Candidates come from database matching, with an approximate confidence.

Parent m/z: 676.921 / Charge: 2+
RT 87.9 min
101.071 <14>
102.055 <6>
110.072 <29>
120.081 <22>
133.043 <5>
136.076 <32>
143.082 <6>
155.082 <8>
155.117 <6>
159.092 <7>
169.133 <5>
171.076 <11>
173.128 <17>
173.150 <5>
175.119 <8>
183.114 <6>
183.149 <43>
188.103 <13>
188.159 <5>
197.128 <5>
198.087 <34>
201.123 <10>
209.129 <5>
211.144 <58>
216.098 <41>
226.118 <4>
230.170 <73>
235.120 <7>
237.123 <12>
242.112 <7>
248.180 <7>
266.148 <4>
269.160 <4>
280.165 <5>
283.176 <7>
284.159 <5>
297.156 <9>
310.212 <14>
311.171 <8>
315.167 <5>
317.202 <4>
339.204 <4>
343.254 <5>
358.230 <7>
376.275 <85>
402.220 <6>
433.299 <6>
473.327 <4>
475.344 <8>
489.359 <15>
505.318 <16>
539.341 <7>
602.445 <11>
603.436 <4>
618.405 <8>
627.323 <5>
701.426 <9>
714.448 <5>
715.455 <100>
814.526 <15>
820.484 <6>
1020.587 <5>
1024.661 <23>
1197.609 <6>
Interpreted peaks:
101.071  a2
102.055  imm. E
188.103  a3
198.087  b3-H2O
216.098  b3
230.170  intact tag
310.212  internal PIV
311.171  b4-H2O
376.275  y1
505.318  y2
618.405  y3
715.455  y4
814.526  y5
1024.661  y7
Leading candidate: GASLPIVPLEK[TMT6plex]
Confidence in the match: 0.99
Mods: a TMT 6/10/11-plex tag on K11
Matched intensity: 48%
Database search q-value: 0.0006
Observed mass: 1351.827 Da
Order not shown by the fragments: G1-S3, P5-I6

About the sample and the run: Source organism: Canis lupus familiaris. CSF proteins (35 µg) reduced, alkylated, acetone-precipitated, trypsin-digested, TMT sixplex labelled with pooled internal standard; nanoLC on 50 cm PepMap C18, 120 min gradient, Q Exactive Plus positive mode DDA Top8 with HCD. Sample details: material: cerebrospinal fluid. Protein digestion was performed with trypsin. The peptides were measured on Q Exactive Plus.